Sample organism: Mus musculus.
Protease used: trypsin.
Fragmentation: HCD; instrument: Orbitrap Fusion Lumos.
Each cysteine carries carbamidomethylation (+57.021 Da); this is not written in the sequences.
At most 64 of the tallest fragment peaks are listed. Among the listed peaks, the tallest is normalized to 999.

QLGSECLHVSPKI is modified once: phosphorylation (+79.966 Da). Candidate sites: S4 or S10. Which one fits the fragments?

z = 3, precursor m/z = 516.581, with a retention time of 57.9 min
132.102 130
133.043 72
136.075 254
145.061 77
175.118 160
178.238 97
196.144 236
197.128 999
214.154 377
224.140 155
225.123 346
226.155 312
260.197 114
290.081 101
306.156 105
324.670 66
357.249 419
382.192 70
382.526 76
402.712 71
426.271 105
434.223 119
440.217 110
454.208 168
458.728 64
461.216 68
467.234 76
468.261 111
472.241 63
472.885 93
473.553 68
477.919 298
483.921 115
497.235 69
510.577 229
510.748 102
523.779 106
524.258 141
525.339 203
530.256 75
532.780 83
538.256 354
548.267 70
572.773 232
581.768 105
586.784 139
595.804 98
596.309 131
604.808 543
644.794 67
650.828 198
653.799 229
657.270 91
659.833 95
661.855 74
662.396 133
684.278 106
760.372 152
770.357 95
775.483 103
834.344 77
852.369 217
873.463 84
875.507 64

The peptide is QLGSECLHVS[Phospho]PKI, with the modification on S10. Looking at y4 at 524.258, y9^2+ at 581.768 and y6 at 760.372, the match is with S10, not with S4.

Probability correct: 0.99
Ion assignments: 132.102 y1 | 133.043 immonium C(cam) | 145.061 int. GS | 214.154 a2 | 224.140 b2-H2O | 225.123 b2-NH3 | 226.155 int. PK | 260.197 y2 | 290.081 int. EC | 357.249 y3 | 426.271 y4-H3PO4 | 454.208 b8-H2O^2+ | 468.261 y8-H3PO4^2+ | 483.921 precursor-H3PO4^3+ | 497.235 b5-H2O | 510.577 precursor-H2O^3+ | 524.258 y4 | 525.339 y5-H3PO4 | 532.780 y9-H3PO4^2+ | 572.773 y9-H2O^2+ | 581.768 y9^2+ | 604.808 y11-H3PO4^2+ | 644.794 y11-H2O^2+ | 653.799 y11^2+ | 657.270 b6-H2O | 659.833 b12-H3PO4^2+ | 662.396 y6-H3PO4 | 760.372 y6 | 770.357 b7-H2O | 775.483 y7-H3PO4 | 873.463 y7